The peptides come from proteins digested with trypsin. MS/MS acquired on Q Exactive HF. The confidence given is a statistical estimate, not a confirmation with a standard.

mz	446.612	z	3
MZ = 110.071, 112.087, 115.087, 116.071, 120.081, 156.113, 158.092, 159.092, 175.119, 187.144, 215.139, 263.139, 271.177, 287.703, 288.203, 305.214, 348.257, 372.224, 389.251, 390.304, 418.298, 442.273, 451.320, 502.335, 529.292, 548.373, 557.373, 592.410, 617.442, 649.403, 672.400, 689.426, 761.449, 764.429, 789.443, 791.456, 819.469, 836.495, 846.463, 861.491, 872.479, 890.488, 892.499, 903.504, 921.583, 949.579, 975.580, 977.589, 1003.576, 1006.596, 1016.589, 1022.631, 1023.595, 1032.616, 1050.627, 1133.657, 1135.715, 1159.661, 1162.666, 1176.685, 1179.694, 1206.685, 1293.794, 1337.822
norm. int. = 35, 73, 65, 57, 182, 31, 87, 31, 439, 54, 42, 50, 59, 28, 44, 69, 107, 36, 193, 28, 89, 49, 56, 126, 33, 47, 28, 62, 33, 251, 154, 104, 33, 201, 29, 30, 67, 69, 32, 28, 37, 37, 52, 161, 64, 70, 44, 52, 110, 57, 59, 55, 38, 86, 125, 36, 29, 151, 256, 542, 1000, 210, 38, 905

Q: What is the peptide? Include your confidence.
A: [TMTpro]-LRDFITLR [99%]

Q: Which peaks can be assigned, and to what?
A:
ion	m/z
R-NH3 immonium	112.09
F immonium	120.08
y1-NH3+	158.09
y1+	175.12
y2-NH3+	271.18
b2++	287.70
y2+	288.20
whole tag	305.21
y3-NH3+	372.22
y3+	389.25
a1+	390.30
b1+	418.30
y4+	502.34
b2-NH3+	557.37
y5+	649.40
b3-NH3+	672.40
b3+	689.43
y6+	764.43
b4-NH3+	819.47
b4+	836.50
y7-NH3+	903.50
a5+	921.58
b5+	949.58
a6+	1022.63
b6-H2O+	1032.62
b6+	1050.63
p+	1337.82

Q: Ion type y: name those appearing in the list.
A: y1, y2, y3, y4, y5 and y6.

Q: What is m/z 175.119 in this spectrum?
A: The annotation at m/z 175.119 is y1+, which stands for the last residue (R), charge 1+.